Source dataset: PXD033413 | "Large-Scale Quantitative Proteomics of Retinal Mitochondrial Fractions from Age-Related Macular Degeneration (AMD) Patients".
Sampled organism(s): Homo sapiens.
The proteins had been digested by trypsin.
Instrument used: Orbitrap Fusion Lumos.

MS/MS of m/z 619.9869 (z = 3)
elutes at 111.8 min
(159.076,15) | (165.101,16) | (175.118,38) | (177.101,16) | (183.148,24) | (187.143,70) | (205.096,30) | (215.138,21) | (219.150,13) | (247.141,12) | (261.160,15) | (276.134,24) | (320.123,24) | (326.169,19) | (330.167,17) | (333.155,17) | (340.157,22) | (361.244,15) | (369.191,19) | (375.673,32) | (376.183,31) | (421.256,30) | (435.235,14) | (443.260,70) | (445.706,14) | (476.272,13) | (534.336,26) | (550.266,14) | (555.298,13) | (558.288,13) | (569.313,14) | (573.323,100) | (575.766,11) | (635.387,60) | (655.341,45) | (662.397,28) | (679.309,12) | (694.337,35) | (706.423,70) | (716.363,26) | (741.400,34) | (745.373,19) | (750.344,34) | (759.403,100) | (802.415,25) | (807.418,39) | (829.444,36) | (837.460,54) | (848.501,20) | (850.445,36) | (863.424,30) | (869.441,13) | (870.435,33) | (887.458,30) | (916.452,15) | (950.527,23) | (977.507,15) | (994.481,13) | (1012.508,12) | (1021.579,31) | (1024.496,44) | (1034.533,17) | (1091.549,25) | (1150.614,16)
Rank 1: GTPLSDHEALMATLFVR [confident, 99%]
Modifications: none
Chemical formula: C82H132N22O25S
Monoisotopic mass: 1856.9455 Da
Mass error: -3.5 ppm
Intensity explained: 23%
Backbone bonds with an ion: 10 of 16
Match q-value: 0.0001
From protein: Sphingomyelin phosphodiesterase 2 (SMPD2, O60906)
Observed mass: 1856.939 Da
Residues the ladder does not order: G1-T2, P3-L4, S5-H7, A9-L10, F15-V16
Marked peaks: 159.076 is b2; 175.118 is y1; 421.256 is y3; 445.706 is b9-H2O 2+; 534.336 is y4; 635.387 is y5; 706.423 is y6; 745.373 is y13 2+; 837.460 is y7; 850.445 is y15 2+; 1021.579 is y9; 1150.614 is y10
Looks chimeric with: FGFQWPDTLK, 2+, precursor 619.81. Ions: 205.096 is b2; 361.244 is y3; 476.272 is y4; 573.323 is y5; 759.403 is y6; 887.458 is y7; 1034.533 is y8; 1091.549 is y9